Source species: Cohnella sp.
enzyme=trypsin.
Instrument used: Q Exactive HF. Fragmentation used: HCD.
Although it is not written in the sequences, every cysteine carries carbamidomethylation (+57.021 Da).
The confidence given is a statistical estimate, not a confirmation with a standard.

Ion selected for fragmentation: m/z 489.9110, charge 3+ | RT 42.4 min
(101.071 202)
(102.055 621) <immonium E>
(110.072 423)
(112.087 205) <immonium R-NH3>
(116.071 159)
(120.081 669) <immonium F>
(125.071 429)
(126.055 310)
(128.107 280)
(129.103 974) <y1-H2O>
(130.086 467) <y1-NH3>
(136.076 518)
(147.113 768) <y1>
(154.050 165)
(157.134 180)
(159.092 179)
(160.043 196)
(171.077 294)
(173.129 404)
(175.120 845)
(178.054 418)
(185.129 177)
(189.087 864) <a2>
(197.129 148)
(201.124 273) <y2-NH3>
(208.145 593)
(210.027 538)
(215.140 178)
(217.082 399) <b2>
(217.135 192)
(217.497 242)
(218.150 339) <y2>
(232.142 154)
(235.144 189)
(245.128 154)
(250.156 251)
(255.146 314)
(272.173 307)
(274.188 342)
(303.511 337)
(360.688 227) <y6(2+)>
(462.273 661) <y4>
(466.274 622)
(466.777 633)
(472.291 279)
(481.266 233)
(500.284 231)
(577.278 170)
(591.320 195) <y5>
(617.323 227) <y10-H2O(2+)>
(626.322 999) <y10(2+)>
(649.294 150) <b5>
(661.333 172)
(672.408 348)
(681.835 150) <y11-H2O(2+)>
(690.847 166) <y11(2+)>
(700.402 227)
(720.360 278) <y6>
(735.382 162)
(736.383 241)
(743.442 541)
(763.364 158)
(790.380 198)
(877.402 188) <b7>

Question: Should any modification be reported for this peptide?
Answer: No, there is none to report.

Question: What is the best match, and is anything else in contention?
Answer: SEFREVEEPFAK
Certainty: 99%

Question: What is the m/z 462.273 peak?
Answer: The ion y4 gives the peak at m/z 462.273; it corresponds to the last 4 residues (PFAK), charge 1+.

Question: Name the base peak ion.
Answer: That's y10(2+) at m/z 626.322, in other words the last 10 residues (FREVEEPFAK), charge 2+.

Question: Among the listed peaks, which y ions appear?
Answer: y1, y2, y4, y5, y6, y10 and y11.

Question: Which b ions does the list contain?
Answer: b2, b5 and b7.